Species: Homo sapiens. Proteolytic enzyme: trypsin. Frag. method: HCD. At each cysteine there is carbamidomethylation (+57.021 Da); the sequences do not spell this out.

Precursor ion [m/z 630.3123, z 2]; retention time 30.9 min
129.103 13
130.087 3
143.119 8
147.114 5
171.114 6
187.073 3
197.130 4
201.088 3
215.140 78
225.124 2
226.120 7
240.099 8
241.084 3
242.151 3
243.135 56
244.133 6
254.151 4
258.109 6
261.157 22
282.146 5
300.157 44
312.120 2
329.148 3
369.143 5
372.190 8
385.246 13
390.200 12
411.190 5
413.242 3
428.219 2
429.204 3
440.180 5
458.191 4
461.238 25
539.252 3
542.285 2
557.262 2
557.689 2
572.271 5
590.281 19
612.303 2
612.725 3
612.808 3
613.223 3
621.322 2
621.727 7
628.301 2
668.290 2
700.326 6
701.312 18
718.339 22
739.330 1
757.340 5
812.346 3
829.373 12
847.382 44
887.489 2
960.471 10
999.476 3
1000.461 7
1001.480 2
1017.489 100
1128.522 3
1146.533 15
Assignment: LQ(deam)GLEQEAENK
Reliability: 0.99
Elemental formula: C52H86N14O22
Mass error: +4.7 ppm
Intensity explained: 88%
Protein match: Cingulin (CGN, Q9P2M7)
Protein's organism: Homo sapiens
Assigned peaks:
y1-H2O: 129.103
y1-NH3: 130.087
int GL-CO: 143.119
y1: 147.114
int GL: 171.114
int Q(deam)G: 187.073
int EA: 201.088
a2: 215.140
b2-H2O: 225.124
int EQ-H2O: 240.099
b2: 243.135
y2-NH3: 244.133
int EQ: 258.109
y2: 261.157
b3-H2O: 282.146
b3: 300.157
int QEA: 329.148
y3-H2O: 372.190
a4: 385.246
y3: 390.200
b4: 413.242
int GLEQ: 428.219
int EQEA: 458.191
y4: 461.238
b5: 542.285
y5-H2O: 572.271
y5: 590.281
y6-H2O: 700.326
y6-NH3: 701.312
y6: 718.339
y7-H2O: 829.373
y7: 847.382
y8: 960.471
b9: 999.476
y9-NH3: 1000.461
y9: 1017.489
y10-H2O: 1128.522
y10: 1146.533